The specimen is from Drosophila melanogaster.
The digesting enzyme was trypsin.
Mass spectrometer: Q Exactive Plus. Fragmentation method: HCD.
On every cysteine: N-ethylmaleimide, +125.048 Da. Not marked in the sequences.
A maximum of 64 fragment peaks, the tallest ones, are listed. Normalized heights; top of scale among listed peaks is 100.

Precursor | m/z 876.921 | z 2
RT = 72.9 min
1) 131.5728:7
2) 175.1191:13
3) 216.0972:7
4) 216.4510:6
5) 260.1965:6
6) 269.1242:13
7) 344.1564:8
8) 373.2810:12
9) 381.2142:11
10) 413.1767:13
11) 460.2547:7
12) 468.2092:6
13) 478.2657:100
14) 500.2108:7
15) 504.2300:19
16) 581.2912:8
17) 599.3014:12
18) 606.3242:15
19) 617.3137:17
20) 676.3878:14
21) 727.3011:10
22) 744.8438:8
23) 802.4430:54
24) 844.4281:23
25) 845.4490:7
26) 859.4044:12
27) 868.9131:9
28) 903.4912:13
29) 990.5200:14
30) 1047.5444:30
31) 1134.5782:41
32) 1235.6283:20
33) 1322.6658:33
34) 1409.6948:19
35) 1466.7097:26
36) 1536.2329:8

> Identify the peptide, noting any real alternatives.
ASQGSSTSGSTPVQPSFK (confidence 0.99)

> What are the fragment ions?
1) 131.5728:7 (none)
2) 175.1191:13 (none)
3) 216.0972:7 (int. SQ)
4) 216.4510:6 (none)
5) 260.1965:6 (none)
6) 269.1242:13 (b3-18)
7) 344.1564:8 (b4)
8) 373.2810:12 (none)
9) 381.2142:11 (y3)
10) 413.1767:13 (b5-18)
11) 460.2547:7 (y4-18)
12) 468.2092:6 (none)
13) 478.2657:100 (y4)
14) 500.2108:7 (b6-18)
15) 504.2300:19 (none)
16) 581.2912:8 (none)
17) 599.3014:12 (none)
18) 606.3242:15 (y5)
19) 617.3137:17 (none)
20) 676.3878:14 (none)
21) 727.3011:10 (none)
22) 744.8438:8 (none)
23) 802.4430:54 (y7)
24) 844.4281:23 (none)
25) 845.4490:7 (none)
26) 859.4044:12 (none)
27) 868.9131:9 (none)
28) 903.4912:13 (y8)
29) 990.5200:14 (y9)
30) 1047.5444:30 (y10)
31) 1134.5782:41 (y11)
32) 1235.6283:20 (y12)
33) 1322.6658:33 (y13)
34) 1409.6948:19 (y14)
35) 1466.7097:26 (y15)
36) 1536.2329:8 (none)

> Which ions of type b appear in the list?
b4.